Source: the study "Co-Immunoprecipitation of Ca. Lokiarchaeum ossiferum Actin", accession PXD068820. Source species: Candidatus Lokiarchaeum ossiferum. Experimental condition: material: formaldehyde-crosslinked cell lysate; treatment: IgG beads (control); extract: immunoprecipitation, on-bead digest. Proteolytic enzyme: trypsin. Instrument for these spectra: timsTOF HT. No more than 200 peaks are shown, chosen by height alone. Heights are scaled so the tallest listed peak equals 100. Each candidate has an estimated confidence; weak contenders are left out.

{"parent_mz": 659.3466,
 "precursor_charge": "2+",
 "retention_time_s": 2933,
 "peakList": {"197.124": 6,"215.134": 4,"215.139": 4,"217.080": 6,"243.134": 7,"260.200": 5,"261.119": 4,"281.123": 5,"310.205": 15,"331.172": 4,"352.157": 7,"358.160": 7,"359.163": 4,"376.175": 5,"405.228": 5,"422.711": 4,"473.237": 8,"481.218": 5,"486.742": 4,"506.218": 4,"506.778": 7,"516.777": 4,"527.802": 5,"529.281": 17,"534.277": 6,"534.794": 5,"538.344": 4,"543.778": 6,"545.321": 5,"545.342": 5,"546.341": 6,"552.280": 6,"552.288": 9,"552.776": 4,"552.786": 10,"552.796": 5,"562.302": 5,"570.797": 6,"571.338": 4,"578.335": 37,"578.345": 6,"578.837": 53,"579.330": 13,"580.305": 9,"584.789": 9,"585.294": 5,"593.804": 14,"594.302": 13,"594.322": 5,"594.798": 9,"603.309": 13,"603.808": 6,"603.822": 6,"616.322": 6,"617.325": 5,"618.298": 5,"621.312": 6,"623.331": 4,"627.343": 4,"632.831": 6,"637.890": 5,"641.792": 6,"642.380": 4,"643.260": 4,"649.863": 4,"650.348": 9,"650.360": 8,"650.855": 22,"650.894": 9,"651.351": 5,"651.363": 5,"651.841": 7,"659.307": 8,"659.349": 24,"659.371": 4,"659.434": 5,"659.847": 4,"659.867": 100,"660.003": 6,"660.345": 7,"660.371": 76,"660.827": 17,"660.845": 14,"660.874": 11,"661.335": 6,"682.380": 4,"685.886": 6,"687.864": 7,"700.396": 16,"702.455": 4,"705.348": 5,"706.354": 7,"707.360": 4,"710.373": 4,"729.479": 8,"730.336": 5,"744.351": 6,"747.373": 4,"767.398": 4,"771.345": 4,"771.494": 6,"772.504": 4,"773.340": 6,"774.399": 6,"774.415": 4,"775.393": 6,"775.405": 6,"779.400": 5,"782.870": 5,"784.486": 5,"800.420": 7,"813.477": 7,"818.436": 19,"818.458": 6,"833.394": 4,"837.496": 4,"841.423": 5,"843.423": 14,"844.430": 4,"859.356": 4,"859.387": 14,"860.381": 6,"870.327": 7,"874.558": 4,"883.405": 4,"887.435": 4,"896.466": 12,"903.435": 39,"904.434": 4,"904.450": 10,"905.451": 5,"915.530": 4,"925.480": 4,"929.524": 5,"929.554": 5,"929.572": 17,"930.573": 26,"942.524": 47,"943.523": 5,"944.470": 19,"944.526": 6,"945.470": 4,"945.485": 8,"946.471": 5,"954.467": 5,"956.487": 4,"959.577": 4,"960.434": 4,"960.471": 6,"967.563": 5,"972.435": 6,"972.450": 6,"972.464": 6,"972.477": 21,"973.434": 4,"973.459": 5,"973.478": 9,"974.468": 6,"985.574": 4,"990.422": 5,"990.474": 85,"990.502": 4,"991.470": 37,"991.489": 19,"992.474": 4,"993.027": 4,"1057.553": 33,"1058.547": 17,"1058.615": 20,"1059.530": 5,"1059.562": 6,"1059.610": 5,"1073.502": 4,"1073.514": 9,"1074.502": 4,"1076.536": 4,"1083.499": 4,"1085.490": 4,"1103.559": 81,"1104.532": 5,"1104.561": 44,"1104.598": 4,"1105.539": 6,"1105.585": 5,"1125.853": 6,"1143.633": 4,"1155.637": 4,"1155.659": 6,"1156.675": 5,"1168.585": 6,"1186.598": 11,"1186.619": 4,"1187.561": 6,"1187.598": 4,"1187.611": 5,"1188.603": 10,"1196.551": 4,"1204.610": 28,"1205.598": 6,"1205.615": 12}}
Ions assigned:
y3 376.18
y5 618.30
y6 774.40
y7 903.44
y8 990.47
y9 1103.56
y9++ 552.28
y10 1204.61
b2 215.14
b6 700.40
b7 813.48
b8 942.52
b9 1057.55
b9++ 529.28
b10 1186.60
b10++ 593.80
y2-H2O 243.13
y3-H2O 358.16
y8-H2O 972.46
y8-H2O++ 486.74
y9-NH3++ 543.78
y10-NH3 1187.56
b6-H2O 682.38
b10-H2O 1168.59
b10-H2O++ 584.79
precursor-H2O++ 650.35
precursor++ 659.35
b10-H2O++ isotope 585.29
b10++ isotope 594.30
b10++ 2nd isotope 594.80
precursor++ isotope 659.85
y7 isotope 904.43
b8 isotope 943.52
b8 2nd isotope 944.53
y8-H2O isotope 973.46
y8-H2O 2nd isotope 974.47
y8 isotope 991.47
y8 2nd isotope 992.47
y9 isotope 1104.56
b10 isotope 1187.60
y10 isotope 1205.62
Putative IDs:
1. LTLSERLEDEL: 99%
Formula: C56H96N14O22; Calculated monoisotopic mass: 1316.6824 Da; Mass error: -2.8 ppm; Share of listed intensity explained: 33%; Cleavages seen: 10 of 10; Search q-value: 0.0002; Protein: Vitamin B12 import ATP-binding protein BtuD (NEF87_000726, A0ABY6HLQ3); Position in protein: 394-404; Neutral mass: 1316.679 Da